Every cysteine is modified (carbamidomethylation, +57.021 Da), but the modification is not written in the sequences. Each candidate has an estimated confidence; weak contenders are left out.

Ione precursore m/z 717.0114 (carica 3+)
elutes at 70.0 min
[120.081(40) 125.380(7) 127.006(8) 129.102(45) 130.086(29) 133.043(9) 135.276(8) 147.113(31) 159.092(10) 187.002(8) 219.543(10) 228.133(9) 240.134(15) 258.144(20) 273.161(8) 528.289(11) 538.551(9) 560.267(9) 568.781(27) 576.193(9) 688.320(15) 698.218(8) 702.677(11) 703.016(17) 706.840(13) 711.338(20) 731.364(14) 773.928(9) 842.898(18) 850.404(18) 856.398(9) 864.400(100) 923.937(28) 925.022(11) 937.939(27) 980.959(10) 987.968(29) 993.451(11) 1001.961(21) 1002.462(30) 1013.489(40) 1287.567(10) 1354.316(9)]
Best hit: [Carbamyl]-TRQVCPLDNREWEFQK
How sure: 25%
Other candidates: something unlisted (75%)
Precursor neutral mass: 2148.012 Da
Interpreted peaks: {"y1": 147.113, "y8^2+": 568.781, "y11^2+": 731.364, "b4": 528.289, "b5": 688.320, "b8": 1013.489, "b11^2+": 706.840, "b13^2+": 864.400, "b14^2+": 937.939, "b15^2+": 1001.961, "y1-H2O": 129.102, "y1-NH3": 130.086, "y2-NH3": 258.144, "y8-NH3^2+": 560.267, "b15-NH3^2+": 993.451, "precursor-NH3^3+": 711.338, "int(QV)": 228.133, "immonium F": 120.081, "immonium C(cam)": 133.043, "immonium W": 159.092, "b15^2+ iso1": 1002.462}

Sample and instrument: Taxon: Trichoplusia ni. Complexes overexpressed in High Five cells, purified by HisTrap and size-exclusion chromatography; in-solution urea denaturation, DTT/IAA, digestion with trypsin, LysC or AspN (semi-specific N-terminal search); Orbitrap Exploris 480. Protein cleavage by trypsin. The spectra come from Orbitrap Exploris 480, and fragmentation was by HCD.